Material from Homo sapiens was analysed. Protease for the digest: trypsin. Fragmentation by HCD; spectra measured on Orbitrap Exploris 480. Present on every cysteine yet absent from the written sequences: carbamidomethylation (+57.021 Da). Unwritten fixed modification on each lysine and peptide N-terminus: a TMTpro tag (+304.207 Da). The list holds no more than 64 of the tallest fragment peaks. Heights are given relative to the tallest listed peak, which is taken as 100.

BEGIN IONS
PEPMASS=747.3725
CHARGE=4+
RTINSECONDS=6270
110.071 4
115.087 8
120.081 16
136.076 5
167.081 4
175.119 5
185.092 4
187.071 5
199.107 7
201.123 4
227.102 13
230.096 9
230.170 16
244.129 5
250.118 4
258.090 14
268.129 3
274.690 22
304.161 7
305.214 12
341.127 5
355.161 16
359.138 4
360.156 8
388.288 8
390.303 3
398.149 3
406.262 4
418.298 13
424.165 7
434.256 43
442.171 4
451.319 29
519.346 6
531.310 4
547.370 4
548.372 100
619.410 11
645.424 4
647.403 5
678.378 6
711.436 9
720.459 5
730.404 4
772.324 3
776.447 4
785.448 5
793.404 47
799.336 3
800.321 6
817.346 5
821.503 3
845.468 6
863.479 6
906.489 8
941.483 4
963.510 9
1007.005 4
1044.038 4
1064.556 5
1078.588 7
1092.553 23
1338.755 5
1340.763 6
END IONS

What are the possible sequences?
EPFDLGEPEQSNGGFPCTTAPK, very high, 99%

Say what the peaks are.
mz,ion
120.081,immonium F
187.071,internal GE
199.107,internal EP-CO
227.102,internal EP
230.096,internal PC-CO
258.090,internal PC
274.690,y2^2
305.214,whole tag
341.127,internal PCT-H2O
355.161,internal PEQ
359.138,internal PCT
360.156,internal PFD
406.262,a1
434.256,b1
451.319,y1
531.310,b2
548.372,y2
619.410,y3
678.378,b3
720.459,y4
793.404,b4
821.503,y5
906.489,b5
963.510,b6
1064.556,a7
1078.588,y7
1092.553,b7

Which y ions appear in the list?
y1, y2, y3, y4, y5 and y7.

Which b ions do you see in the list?
b1, b2, b3, b4, b5, b6 and b7.